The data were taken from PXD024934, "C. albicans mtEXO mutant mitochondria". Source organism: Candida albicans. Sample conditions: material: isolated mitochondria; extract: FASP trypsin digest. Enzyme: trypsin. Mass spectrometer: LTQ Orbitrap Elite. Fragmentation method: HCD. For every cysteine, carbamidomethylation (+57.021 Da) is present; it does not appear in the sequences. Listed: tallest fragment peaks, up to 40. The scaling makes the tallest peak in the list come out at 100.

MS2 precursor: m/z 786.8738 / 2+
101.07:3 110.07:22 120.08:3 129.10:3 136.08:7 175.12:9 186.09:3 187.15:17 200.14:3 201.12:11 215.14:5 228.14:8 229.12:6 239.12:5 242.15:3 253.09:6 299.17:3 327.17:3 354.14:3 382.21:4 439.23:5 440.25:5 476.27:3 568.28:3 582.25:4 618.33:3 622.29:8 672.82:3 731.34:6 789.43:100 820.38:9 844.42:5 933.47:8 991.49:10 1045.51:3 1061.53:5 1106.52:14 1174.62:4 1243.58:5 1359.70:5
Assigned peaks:
- 175.12: y1
- 439.23: y3
- 568.28: y4
- 731.34: y5
- 844.42: y6
- 991.49: y7
- 1106.52: y8
- 1243.58: y9
- 622.29: y9²⁺
- 672.82: y10²⁺
- 229.12: b2
- 582.25: b5
- 201.12: a2
- 354.14: internal THD
- 110.07: Imm-H
- 120.08: Imm-F
- 136.08: Imm-Y
Top candidate: DLTHDFLYETYR - secure
Elemental formula: C72H101N17O23
Precursor error: +4.7 ppm
Intensity explained: 37%
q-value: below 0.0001
From protein: Septation protein 7 (SEP7, Q59VX8)
Protein's organism: Candida albicans
Neutral mass: 1571.733 Da
Order taken from the database: D1-L2, T10-Y11
Apparently also in the isolation window: TIGGALQISDNSELR, charge 2, m/z 787.42; its peaks: b2 215.14, y5 618.33, y7 820.38, y8 933.47, y9 1061.53, y10 1174.62, y13 1359.70